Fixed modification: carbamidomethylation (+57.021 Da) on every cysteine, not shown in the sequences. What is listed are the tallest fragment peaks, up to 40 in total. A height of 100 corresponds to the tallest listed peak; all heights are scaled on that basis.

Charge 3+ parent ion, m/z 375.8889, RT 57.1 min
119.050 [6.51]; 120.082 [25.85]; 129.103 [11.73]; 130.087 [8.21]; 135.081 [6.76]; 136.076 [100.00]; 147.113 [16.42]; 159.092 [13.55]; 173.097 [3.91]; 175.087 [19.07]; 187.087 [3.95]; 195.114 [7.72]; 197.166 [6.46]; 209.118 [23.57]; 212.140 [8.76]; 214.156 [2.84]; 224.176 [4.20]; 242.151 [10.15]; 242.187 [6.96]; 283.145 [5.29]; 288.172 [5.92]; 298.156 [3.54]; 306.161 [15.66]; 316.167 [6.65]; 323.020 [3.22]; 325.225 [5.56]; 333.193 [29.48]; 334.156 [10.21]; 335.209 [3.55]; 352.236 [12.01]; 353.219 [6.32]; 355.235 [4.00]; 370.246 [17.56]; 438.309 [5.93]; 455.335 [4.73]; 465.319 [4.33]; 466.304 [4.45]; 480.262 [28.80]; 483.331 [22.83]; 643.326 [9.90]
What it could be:
1) KLQLYFWK (secure, 99%)
Modified residues: none
Calculated mass: 1124.6383 Da
Precursor error: +5.9 ppm
Bond coverage: 6 of 7
Protein: Vam6/Vps39-like protein (VPS39, Q96JC1)
Residues: 143-150
Order not fixed by the main ion series: K1-L2
Marked peaks: y1 at 147.11; y2 at 333.19; y3 at 480.26; y4 at 643.33; b2 at 242.19; b3 at 370.25; b4 at 483.33; y1-18 at 129.10; y1-17 at 130.09; y2-17 at 316.17; b2-18 at 224.18; b3-18 at 352.24; b3-17 at 353.22; b4-18 at 465.32; b4-17 at 466.30; a4 at 455.34; int LQ-28 at 214.16; int LQ at 242.15; int FW-28 at 306.16; int FW at 334.16; int LQL at 355.24; imm F at 120.08; imm Y at 136.08; imm W at 159.09

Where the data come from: Material from Homo sapiens was analysed. The sample: strain: HEK293; material: cells; fraction: 14. Enzyme used for proteolysis: trypsin. Fragment ions were generated by HCD.